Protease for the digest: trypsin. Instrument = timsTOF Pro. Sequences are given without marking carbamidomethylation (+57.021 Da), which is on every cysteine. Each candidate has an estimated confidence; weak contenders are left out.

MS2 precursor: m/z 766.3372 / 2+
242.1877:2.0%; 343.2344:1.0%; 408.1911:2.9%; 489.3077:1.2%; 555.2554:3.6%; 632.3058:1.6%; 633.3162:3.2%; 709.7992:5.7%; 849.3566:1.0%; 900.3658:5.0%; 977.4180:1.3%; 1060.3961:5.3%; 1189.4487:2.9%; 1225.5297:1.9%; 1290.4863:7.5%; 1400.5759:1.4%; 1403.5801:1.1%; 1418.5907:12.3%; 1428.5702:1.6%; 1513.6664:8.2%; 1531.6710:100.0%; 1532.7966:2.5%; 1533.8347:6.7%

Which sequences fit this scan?
LKTECGCQFTCK
How sure: almost certain

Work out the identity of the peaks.
precursor 1531.67 | y11 1418.59 | y10 1290.49 | y11^2 709.80 | y8 1060.40 | y7 900.37 | y4 555.26 | y3 408.19 | y9 1189.45 | b2 242.19 | b10 1225.53 | b5 632.31 | y11-H2O 1400.58 | b8 977.42 | b3 343.23 | b7 849.36

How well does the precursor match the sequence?
The calculated m/z equals 766.3387; accordingly, the error equals -2.0 ppm.